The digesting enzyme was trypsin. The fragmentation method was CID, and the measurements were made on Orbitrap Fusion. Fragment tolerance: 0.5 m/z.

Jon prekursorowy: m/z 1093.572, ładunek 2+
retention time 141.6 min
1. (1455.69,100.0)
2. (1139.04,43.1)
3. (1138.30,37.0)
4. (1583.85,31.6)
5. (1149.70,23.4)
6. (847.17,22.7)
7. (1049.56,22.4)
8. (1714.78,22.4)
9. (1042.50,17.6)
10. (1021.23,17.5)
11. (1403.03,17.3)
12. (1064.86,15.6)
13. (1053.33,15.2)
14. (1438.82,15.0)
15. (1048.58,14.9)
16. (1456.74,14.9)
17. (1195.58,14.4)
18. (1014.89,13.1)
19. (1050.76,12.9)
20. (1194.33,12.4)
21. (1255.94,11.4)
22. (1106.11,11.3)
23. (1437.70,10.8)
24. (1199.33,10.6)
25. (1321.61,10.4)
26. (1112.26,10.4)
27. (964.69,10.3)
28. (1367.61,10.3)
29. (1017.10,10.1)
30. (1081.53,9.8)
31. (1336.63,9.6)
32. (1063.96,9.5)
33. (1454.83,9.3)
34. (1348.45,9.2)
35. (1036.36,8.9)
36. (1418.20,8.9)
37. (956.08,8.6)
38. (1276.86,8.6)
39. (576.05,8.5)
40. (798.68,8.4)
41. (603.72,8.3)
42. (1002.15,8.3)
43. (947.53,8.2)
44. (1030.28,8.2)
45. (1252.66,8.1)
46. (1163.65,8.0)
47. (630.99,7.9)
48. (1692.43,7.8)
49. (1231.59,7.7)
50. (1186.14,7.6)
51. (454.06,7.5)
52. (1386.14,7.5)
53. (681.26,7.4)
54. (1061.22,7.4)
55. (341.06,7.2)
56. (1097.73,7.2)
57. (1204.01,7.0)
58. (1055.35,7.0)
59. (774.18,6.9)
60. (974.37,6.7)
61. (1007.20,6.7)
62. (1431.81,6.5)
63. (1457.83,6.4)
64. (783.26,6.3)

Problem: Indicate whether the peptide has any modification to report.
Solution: Yes, this peptide has a TMT 6/10/11-plex tag on K18.

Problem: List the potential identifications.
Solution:
1. DAATIMQPYFTSNGLVTK(+229.16) (prob. 99%)

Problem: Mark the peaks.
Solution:
1455.69  y11
1138.30  b10
1583.85  y12
1714.78  y13
1048.58  y8
1456.74  y11 13C
1195.58  y9
1437.70  y11-H2O
956.08  y15-H2O^2
947.53  y7
454.06  b5-H2O
341.06  b4-H2O
974.37  b9-NH3
783.26  y12-H2O^2